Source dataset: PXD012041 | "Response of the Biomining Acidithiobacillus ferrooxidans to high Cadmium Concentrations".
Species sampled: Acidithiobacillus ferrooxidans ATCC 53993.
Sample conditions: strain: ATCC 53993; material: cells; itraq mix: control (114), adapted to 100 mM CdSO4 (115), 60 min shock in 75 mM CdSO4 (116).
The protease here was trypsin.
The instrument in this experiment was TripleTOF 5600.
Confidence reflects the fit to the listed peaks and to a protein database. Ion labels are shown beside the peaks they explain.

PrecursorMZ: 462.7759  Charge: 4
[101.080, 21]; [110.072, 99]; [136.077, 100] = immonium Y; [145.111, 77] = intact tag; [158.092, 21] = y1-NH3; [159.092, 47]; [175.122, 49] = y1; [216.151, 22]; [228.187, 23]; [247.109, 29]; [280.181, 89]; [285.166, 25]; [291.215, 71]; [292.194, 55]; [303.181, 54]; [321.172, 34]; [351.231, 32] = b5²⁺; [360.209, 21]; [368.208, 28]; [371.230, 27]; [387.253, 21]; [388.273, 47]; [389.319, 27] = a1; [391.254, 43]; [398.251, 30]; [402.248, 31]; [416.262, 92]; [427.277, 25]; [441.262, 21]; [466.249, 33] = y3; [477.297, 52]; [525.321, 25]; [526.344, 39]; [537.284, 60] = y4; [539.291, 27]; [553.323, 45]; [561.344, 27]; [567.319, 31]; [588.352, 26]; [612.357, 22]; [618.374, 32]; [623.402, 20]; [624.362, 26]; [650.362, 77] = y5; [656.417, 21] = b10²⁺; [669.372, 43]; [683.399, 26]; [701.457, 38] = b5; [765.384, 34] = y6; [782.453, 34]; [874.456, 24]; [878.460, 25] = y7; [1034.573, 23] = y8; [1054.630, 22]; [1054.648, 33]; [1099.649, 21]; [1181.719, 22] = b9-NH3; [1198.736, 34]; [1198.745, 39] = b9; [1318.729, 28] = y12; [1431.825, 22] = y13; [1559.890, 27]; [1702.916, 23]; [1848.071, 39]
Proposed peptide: (itraq4)-K(itraq4)LGGGIRLDLAQYR
Confidence: almost certain
Theoretical neutral mass: 1847.0985 Da
Precursor error: -13.0 ppm
Matched intensity: 31%
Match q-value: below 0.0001
Protein match: ATP synthase subunit alpha (atpA, B5ER44)
Residues: 389-402
Measured neutral mass: 1847.074 Da